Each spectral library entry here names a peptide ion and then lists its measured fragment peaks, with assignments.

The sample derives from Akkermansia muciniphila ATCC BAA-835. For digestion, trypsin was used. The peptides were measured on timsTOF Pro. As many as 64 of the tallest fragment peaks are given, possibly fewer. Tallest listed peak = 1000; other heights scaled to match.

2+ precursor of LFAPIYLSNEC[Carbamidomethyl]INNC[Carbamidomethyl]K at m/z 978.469
1955.928;1000 [precursor], 1624.742;727 [y13], 1695.773;303 [y14], 705.397;134 [b6], 818.476;125 [b7],
535.227;106 [y4], 1957.900;102, 969.466;86 [precursor-H2O 2+], 542.330;83 [b5], 1138.466;76 [y9],
1251.518;66, 332.194;61 [b3], 648.310;50 [y5], 261.159;48 [b2], 808.338;47 [y6],
1938.803;44, 1606.721;43 [y13-H2O], 307.143;41 [y2], 1698.760;40, 1052.420;40,
374.211;37, 708.309;35, 429.252;34 [b4], 960.432;33, 211.144;32 [PI internal],
421.187;32 [y3], 514.336;30 [a5], 677.402;29 [a6], 234.167;24, 850.875;22,
471.293;22, 518.205;21 [y4-NH3], 344.147;20, 545.336;20, 906.513;19,
558.327;18, 1138.414;17, 1051.425;17 [y8], 670.305;16, 760.329;16,
690.284;15, 818.501;15, 808.297;15, 1019.567;15 [b9], 604.322;15,
1141.475;14, 386.106;14, 755.873;14, 574.317;14, 807.487;14,
872.893;14, 786.199;13, 705.353;13, 490.195;13, 457.283;13,
544.264;12, 869.923;12, 918.959;12, 435.270;12, 516.335;12,
914.925;12, 861.405;12, 488.281;11, 518.263;11
Assignment confidence: 99%

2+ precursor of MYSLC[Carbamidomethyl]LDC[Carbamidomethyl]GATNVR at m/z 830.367
1659.723;1000 [precursor], 892.391;286 [y8], 1165.505;229 [y10], 1005.474;198 [y9], 382.142;177 [b3],
1365.621;177, 777.362;159 [y7], 617.333;144 [y6], 1641.713;118, 489.277;109 [y4],
1528.680;104 [y13], 477.216;94 [b4-H2O], 267.115;88 [a2], 295.111;83 [b2], 1278.586;81 [y11],
655.255;74 [b5], 364.132;73 [b3-H2O], 768.337;72 [b6], 495.225;65 [b4], 883.362;60 [b7],
560.313;48 [y5], 467.232;46 [a4], 388.231;45 [y3], 361.154;33 [SLC[Carbamidomethyl] internal], 750.326;33 [b6-H2O],
1365.628;32 [y12], 449.220;31, 627.262;31 [a5], 589.261;26, 892.353;25,
512.250;24, 637.250;24 [b5-H2O], 546.237;22, 474.237;21 [SLC[Carbamidomethyl]L internal], 675.310;20,
740.348;18 [a6], 1278.581;18, 1661.859;17, 274.188;16 [y2], 222.096;15,
605.271;15, 564.242;15, 346.176;15, 674.813;15, 664.271;14,
479.215;14, 677.331;13, 812.349;13, 515.261;12, 1043.397;12 [b8],
542.174;12, 354.144;12 [a3], 524.159;11, 1510.654;11, 492.195;11,
389.148;11 [C[Carbamidomethyl]LD internal], 611.239;11, 874.372;11 [y8-H2O], 813.850;10
Assignment confidence: 99%

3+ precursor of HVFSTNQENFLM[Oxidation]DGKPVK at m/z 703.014
2107.022;1000 [precursor], 1870.897;72 [y16], 2090.007;64, 2043.026;44, 1204.530;44 [b10],
790.403;39, 814.386;28 [b7], 903.494;27 [y8], 697.338;24 [precursor-NH3 3+], 1406.627;24,
528.346;22 [y5], 686.327;21 [b6], 582.805;21 [y10 2+], 1853.865;19 [y16-NH3], 790.414;19 [y7],
1058.471;18, 343.231;18 [y3], 643.368;17 [y6], 668.306;15 [b6-H2O], 471.228;15 [b4],
943.429;14 [b8], 343.243;13, 1404.483;13, 572.280;12 [b5], 688.329;12,
1057.463;12 [b9], 839.501;12, 985.480;11 [y17 2+], 525.785;11 [y9 2+], 237.136;10 [b2],
726.403;10
Assignment confidence: 99%

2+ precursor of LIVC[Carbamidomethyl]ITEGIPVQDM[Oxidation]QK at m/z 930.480
1859.949;1000 [precursor], 861.408;628 [y7], 809.899;278, 999.546;191 [b9], 486.272;189 [b4],
537.230;180 [y4], 599.356;180 [b5], 1534.723;155 [y13], 886.465;131 [b8], 1031.513;130 [y9],
1597.742;129, 1633.793;118 [y14], 361.187;113, 1863.924;110, 665.287;103 [y5],
1498.683;89, 637.325;86, 773.377;82, 784.394;77, 1841.942;69,
571.362;61 [a5], 1261.611;60 [y11], 373.190;60 [IVC[Carbamidomethyl] internal], 811.433;60 [b7-H2O], 1841.840;59,
1160.557;53 [y10], 1431.720;52, 829.448;47 [b7], 861.366;47, 675.313;40,
797.417;39 [y7-CH4SO], 1858.772;39, 998.483;38, 971.551;37 [a9], 920.923;35,
605.256;35, 702.405;35, 700.406;34 [b6], 490.229;34, 508.348;33,
974.478;33, 375.171;33 [C[Carbamidomethyl]IT internal], 1843.826;32, 843.385;32, 459.283;32,
974.501;32 [y8], 458.281;31 [a4], 561.229;31, 234.120;30, 1754.793;29,
275.169;27 [y2], 551.300;26, 1527.731;26, 401.192;26, 788.399;26,
716.303;26, 643.276;25, 428.211;25, 627.377;25, 303.153;24,
801.439;24, 243.135;23, 603.276;22, 475.235;22
Assignment confidence: 99%